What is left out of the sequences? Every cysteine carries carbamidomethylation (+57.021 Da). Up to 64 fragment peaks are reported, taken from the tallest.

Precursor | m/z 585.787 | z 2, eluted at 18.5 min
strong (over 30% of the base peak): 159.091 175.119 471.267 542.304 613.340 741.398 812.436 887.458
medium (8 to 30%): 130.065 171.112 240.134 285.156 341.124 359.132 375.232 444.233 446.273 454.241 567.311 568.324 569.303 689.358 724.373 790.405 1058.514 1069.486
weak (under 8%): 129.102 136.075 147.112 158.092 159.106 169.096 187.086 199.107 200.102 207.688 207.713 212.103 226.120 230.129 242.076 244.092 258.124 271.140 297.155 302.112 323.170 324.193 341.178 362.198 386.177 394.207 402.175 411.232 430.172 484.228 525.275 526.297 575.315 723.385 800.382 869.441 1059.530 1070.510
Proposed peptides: {"GDWAQAAPAQR": "high, 99%"}
Modified residues: none; Molecular formula: C50H75N17O16; Matched intensity: 56%; Backbone bonds with an ion: 6 of 10; Observed mass: 1169.559 Da
Ions assigned: {"immonium W": 159.09, "y6+": 613.34, "y4+": 471.27, "y5+": 542.30, "y1+": 175.12, "y7+": 741.40, "y8+": 812.44, "b3+": 359.13, "y4-NH3+": 454.24, "b3-H2O+": 341.12, "y7-NH3+": 724.37, "int(AAP)": 240.13, "int(PAQ)": 297.16, "int(AQ)": 200.10, "b4+": 430.17, "int(AQA)": 271.14, "int(DW)": 302.11, "y5-NH3+": 525.28, "int(WA-CO)": 230.13, "y1-NH3+": 158.09, "int(WA)": 258.12, "int(AP)": 169.10, "a4+": 402.18}

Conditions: Enzymatic digestion was performed using trypsin. Acquisition details: instrument Q Exactive, fragmentation HCD.